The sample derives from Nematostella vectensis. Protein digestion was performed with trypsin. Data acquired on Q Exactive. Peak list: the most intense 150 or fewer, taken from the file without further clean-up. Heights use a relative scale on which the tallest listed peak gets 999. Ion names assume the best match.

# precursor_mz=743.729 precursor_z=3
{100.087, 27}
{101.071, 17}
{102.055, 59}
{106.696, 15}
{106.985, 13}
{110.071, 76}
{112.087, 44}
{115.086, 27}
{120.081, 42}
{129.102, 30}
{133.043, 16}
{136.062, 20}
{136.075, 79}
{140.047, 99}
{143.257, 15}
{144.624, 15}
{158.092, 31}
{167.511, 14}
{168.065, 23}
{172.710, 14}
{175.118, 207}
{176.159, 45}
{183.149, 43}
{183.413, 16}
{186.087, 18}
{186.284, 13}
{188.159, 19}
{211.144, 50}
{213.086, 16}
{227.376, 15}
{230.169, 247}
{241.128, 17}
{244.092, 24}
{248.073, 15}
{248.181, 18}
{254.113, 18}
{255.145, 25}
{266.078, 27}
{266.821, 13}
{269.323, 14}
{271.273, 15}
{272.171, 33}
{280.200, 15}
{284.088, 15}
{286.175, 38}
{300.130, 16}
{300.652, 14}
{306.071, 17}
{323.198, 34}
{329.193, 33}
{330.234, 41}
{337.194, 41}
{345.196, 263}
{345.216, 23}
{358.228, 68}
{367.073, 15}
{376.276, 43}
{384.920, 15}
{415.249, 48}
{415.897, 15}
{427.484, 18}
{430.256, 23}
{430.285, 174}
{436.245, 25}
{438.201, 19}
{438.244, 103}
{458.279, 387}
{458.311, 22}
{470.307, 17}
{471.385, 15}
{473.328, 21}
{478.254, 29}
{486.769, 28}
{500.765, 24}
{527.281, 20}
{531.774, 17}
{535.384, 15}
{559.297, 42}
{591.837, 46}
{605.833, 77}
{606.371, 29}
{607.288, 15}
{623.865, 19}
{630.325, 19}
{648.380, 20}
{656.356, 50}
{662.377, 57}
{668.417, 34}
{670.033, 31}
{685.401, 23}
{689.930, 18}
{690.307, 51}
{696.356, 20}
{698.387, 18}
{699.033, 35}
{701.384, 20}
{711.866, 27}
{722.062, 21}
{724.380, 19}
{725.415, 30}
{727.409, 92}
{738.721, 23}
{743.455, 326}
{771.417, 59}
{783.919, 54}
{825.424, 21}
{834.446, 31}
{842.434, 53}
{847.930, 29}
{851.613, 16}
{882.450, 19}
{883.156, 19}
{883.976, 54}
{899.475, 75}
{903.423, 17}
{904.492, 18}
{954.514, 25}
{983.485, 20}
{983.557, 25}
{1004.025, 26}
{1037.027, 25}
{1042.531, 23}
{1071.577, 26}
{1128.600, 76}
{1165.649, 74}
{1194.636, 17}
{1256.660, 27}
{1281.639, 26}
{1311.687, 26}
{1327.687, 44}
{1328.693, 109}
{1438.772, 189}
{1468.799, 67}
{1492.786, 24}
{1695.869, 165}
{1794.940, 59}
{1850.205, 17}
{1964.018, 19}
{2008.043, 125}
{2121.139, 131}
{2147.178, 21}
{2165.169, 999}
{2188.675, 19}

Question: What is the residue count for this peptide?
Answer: The peptide has 17 residues.

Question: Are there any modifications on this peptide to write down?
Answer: The answer is yes: a TMT 6/10/11-plex tag on the N-terminus and oxidation on M16.

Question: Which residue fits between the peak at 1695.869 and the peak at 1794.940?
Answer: Subtraction gives 99.071, which matches the residue mass of valine (V) (99.068).

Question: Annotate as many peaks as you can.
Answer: 175.118 y1 +R | 337.194 b4²⁺ | 899.475 b6 +PE | 500.765 b7²⁺ +T | 605.833 b9²⁺ +PI | 662.377 b10²⁺ +I | 1438.772 b11 +D | 783.919 b12²⁺ +Q | 1695.869 b13 +E | 1794.940 b14 +V | 954.514 b15²⁺ +L | 158.092 y1-NH3 | 470.307 y4-CH4SO | 727.409 y6-CH4SO | 842.434 y7-CH4SO | 1165.649 y10-CH4SO | 656.356 b4-NH3 | 882.450 b6-NH3 | 101.071 imm Q | 102.055 imm E | 112.087 imm R-NH3 | 230.169 intact tag

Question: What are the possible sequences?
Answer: (+229.16)-EASRPETPIIDQEVLM(+15.99)R [99%]

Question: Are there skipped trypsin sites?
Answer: No.

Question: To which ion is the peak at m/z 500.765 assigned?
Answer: The ion observed at m/z 500.765 is b7²⁺. It represents the first 7 residues (EASRPET), charge 2+.